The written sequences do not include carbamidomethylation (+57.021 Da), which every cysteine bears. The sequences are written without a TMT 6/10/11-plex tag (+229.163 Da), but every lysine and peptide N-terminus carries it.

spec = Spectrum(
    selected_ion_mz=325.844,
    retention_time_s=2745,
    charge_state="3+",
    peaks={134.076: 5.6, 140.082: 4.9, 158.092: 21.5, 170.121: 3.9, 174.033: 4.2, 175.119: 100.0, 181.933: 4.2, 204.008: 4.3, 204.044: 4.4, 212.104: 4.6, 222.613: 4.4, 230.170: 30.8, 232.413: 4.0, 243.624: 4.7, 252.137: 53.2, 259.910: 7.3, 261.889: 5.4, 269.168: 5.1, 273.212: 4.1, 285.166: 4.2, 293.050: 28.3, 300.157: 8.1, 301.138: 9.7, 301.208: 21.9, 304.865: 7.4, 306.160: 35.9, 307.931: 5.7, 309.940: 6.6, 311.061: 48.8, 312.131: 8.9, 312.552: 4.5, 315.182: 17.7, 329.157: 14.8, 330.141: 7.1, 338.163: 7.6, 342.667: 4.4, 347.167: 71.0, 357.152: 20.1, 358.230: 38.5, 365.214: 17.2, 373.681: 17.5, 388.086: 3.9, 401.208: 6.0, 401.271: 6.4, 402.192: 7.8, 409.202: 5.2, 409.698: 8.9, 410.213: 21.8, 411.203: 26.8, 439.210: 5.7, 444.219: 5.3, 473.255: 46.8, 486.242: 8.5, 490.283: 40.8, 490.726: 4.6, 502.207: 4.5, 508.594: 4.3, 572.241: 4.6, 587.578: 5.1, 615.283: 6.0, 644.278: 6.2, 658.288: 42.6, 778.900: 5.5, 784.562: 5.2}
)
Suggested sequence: AGDRGDR, 95%
Modified residues: only the fixed ones
Chemical formula: C35[13C]4H67N14[15N]O14
Bond coverage: 5 of 6
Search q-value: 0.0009
Organism: Homo sapiens
Measured neutral mass: 974.510 Da
Explained peaks: 158.092 [y1-NH3]; 175.119 [y1]; 230.170 [intact tag]; 243.624 [y4-NH3(2+)]; 252.137 [y4(2+)]; 273.212 [a1]; 301.138 [y5-NH3(2+)]; 301.208 [b1]; 315.182 [b4(2+)]; 329.157 [y3-H2O]; 330.141 [y3-NH3]; 338.163 [y6(2+)]; 347.167 [y3]; 358.230 [b2]; 401.208 [b6(2+)]; 473.255 [b3]; 486.242 [y4-NH3]; 658.288 [y6-NH3]

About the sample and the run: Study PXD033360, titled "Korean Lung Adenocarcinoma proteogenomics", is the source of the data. The sample was sourced from Homo sapiens. Sample conditions: material: lung tissue; clinical group: never-smoker lung adenocarcinoma without EGFR or ALK alteration; extract: tryptic peptides, high-pH reversed-phase fraction, global proteome; fraction: 8. Protein cleavage by trypsin. Instrument and fragmentation method: Q Exactive, HCD.